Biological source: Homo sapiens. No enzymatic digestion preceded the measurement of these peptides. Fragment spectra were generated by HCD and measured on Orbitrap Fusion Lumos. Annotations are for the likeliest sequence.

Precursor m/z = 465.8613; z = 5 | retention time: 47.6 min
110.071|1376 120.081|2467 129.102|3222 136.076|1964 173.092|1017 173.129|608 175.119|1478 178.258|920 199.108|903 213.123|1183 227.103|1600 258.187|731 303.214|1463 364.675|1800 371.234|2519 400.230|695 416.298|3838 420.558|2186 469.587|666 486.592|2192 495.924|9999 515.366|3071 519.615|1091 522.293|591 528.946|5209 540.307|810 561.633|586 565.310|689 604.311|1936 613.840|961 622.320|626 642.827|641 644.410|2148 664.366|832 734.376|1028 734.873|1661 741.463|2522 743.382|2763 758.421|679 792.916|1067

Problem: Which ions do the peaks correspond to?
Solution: 175.119 y1 +R, 303.214 y2 +K, 416.298 y3 +L, 515.366 y4 +V, 258.187 y4^2, 644.410 y5 +E, 741.463 y6 +P, 371.234 y6^2, 364.675 b6^2, 420.558 b10^3, 743.382 b12^2 +PE, 495.924 b12^3, 792.916 b13^2 +V, 528.946 b13^3, 604.311 b15^3 +PE, 734.376 b12-18^2, 734.873 b12-17^2, 199.108 internal-PE-28, 227.103 internal-PE, 136.076 immonium Y

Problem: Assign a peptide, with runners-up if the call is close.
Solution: DRRGQDVRLYPEVPEVLKR (prob. 0.99)

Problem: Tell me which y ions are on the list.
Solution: y1, y2, y3, y4, y5 and y6.

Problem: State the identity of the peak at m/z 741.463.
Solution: That peak, m/z 741.463, is y6: the last 6 residues (PEVLKR), charge 1+.